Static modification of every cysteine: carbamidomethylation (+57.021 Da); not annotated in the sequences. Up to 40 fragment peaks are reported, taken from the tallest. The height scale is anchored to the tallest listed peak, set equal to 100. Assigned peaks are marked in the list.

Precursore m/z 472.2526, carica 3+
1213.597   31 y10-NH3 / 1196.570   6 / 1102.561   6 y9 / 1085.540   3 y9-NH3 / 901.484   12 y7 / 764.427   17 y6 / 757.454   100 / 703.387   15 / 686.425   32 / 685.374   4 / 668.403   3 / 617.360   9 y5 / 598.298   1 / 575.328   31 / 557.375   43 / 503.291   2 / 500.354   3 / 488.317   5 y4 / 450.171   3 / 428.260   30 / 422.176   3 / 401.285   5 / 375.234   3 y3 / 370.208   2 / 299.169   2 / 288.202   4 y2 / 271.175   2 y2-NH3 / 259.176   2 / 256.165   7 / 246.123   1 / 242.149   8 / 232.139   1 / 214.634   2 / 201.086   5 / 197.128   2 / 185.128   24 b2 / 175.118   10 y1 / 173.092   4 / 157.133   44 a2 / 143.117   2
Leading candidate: ALQSNHFELSLR
Estimated probability: 0.99
Mods: none
Elemental formula: C62H99N19O19
Monoisotopic mass: 1413.7365 Da
Precursor error: -0.3 ppm
Bond coverage: 9 of 11
Species: Homo sapiens
Observed mass: 1413.736 Da
Order not fixed by the main ion series: A1-L2, S4-N5

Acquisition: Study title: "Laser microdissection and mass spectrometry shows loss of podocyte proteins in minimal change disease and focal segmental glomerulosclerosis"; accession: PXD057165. Species sampled: Homo sapiens. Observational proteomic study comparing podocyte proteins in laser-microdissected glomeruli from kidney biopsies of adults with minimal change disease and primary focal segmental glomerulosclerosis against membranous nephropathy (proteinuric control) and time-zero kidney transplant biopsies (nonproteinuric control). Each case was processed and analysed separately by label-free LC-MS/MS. Experimental condition: material: kidney glomeruli (laser-microdissected, FFPE biopsy); clinical group: membranous nephropathy. enzyme=trypsin. Instrument used: Q Exactive.